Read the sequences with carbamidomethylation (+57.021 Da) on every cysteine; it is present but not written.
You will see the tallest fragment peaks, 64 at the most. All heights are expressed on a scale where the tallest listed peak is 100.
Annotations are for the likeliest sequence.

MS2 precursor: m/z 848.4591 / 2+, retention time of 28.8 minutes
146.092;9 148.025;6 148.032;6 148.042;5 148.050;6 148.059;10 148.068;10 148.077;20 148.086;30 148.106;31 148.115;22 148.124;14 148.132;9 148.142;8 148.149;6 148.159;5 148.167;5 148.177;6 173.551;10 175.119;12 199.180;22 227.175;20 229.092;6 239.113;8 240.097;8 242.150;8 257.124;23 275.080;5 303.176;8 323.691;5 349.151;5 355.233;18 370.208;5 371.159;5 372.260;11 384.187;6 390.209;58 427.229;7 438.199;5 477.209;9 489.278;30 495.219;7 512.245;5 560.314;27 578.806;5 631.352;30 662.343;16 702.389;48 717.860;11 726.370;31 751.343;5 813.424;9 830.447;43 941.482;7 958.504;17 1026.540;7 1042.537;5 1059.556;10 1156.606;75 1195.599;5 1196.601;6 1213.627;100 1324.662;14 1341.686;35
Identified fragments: y1 +R (175.119); y2 +Q (303.176); y3 +S (390.209); y4 +V (489.278); y5 +A (560.314); y6 +A (631.352); y7 +A (702.389); y8 +Q (830.447); y9 +Q (958.504); y10 +T (1059.556); y11 +P (1156.606); y11²⁺ (578.806); y12 +G (1213.627); y13 +Q (1341.686); b2 +LL (227.175); b3 +Q (355.233); y8-NH3 (813.424); y9-NH3 (941.482); y12-NH3 (1196.601); y13-NH3 (1324.662); y13-H2O²⁺ (662.343); y14-H2O²⁺ (726.370); a2 (199.180); internal LQ (242.150); internal QQ (257.124); internal LQQ (370.208); internal QGPT (384.187); internal LQQG (427.229)
Likeliest peptide: LLQQGPTQQAAAVSQR, almost certain
Mods: none
Chemical formula: C71H122N24O24
Error: -1.6 ppm
Share of listed intensity explained: 68%
Bond coverage: 14 of 15
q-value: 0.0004
Precursor neutral mass: 1694.904 Da
Stretches of unproven order: none

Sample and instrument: Protease used: trypsin. Acquisition instrument: Orbitrap Fusion.